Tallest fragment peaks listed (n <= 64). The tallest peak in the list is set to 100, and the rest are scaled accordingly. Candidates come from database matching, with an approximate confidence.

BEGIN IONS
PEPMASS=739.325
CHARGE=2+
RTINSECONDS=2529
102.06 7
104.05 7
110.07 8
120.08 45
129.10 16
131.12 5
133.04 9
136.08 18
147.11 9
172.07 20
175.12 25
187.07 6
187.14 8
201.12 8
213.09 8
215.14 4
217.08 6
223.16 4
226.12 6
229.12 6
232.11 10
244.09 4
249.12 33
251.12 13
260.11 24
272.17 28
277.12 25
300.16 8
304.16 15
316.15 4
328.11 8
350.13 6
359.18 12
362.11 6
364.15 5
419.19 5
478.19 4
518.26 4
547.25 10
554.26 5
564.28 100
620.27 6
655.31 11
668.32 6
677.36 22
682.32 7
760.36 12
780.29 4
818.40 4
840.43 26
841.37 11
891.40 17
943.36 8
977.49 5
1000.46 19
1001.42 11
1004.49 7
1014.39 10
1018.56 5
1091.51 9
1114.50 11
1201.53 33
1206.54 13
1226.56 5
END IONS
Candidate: FESNC(cam)YIPYER
Conf.: 0.99
Other candidates: none found
Modified residues: carbamidomethylation on C5; Calculated mass: 1476.6344 Da; Bond coverage: 8 of 10; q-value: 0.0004; Protein: Aconitate hydratase, mitochondrial (LOC116305965, A0A6P8IWQ4); Residues: 37-47; Order not fixed by the main ion series: F1-E2, P8-Y9
Annotation: 175.12 is y1 | 304.16 is y2 | 564.28 is y4 | 677.36 is y5 | 840.43 is y6 | 1000.46 is y7 | 1114.50 is y8 | 1201.53 is y9 | 277.12 is b2 | 364.15 is b3 | 478.19 is b4 | 547.25 is y4-NH3 | 249.12 is a2 | 217.08 is ES internal | 362.11 is SNC(cam) internal | 102.06 is immonium E | 120.08 is immonium F | 133.04 is immonium C(cam) | 136.08 is immonium Y
Probably co-isolated: EGYIAYC(cam)PC(cam)MGR/2 at m/z 738.81, with 187.07 is b2 | 350.13 is b3 | 620.27 is y5 | 780.29 is y6 | 943.36 is y7 | 1014.39 is y8

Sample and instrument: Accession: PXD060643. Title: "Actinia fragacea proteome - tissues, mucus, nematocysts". Sampled organism(s): Actinia fragacea. Conditions of this sample: extract: SDT buffer protein extract, trypsin digest. The protein sample was treated with trypsin for digestion. The instrument in this experiment was Q Exactive HF; ions were fragmented by HCD.